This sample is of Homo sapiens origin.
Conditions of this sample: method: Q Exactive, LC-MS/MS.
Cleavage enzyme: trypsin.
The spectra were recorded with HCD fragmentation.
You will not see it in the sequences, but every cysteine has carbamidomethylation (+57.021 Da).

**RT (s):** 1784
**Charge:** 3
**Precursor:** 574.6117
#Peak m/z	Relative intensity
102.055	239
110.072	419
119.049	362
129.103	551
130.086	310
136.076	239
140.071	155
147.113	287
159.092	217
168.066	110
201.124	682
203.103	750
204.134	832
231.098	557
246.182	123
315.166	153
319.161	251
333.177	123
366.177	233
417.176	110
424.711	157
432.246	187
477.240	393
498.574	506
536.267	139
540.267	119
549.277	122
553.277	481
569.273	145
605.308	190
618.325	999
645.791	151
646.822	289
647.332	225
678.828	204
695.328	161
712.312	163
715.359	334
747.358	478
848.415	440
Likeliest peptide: DLHM[Oxidation]ERVISYEEGK (secure)
Molecular formula: C73H116N20O26S | Calculated mass: 1720.8090 Da | Intensity explained: 55% | Cleavages seen: 9 of 13 | Source protein: GTP-binding protein Rheb (RHEB, Q15382) | Location: 122-135 | Taxon: Homo sapiens
Assigned peaks: 204.134 is y2+, 201.124 is a2+, 129.103 is y1-H2O+, 498.574 is y12+++, 553.277 is precursor-CH4SO+++, 747.358 is y12++, 110.072 is H immonium, 715.359 is y12-CH4SO++, 130.086 is y1-NH3+, 147.113 is y1+, 136.076 is Y immonium, 102.055 is E immonium, 366.177 is b3+, 678.828 is y11++, 605.308 is y10++, 712.312 is y6+, 695.328 is b11++, 315.166 is y3-H2O+, 536.267 is y13+++, 333.177 is y3+, 549.277 is b9++, 540.267 is b9-H2O++